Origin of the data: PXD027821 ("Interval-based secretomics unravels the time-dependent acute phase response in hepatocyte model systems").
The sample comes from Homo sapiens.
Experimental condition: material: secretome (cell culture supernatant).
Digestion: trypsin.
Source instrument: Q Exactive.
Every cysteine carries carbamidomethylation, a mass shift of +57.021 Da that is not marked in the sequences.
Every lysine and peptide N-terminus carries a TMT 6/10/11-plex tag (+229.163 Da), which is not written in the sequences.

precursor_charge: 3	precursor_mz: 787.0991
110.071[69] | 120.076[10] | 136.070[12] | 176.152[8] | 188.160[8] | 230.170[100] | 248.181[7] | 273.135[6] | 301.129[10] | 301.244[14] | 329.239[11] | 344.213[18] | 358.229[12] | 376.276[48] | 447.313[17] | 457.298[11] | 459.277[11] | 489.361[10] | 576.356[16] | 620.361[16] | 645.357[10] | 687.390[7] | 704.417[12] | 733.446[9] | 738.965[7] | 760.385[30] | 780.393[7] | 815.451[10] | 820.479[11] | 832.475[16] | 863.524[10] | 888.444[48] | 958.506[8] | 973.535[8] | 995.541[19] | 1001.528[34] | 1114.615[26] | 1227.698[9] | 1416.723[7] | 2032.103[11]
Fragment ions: 110.071 -> imm. H; 230.170 -> tag ion; 273.135 -> internal HY-CO; 301.129 -> internal HY; 358.229 -> b1; 376.276 -> y1; 447.313 -> y2; 459.277 -> b2; 576.356 -> y3; 645.357 -> b3; 687.390 -> y4-NH3; 704.417 -> y4; 760.385 -> b4; 815.451 -> y5-NH3; 832.475 -> y5; 888.444 -> b5; 973.535 -> a6; 995.541 -> y6; 1001.528 -> b6; 1114.615 -> b7; 1227.698 -> b8
Assignment: QTWDQLLLHYQQEAK - 0.99
Chemical formula: C102[13C]8H169N25[15N]2O30
Precursor error: +0.7 ppm
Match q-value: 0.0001
Order not shown by the fragments: none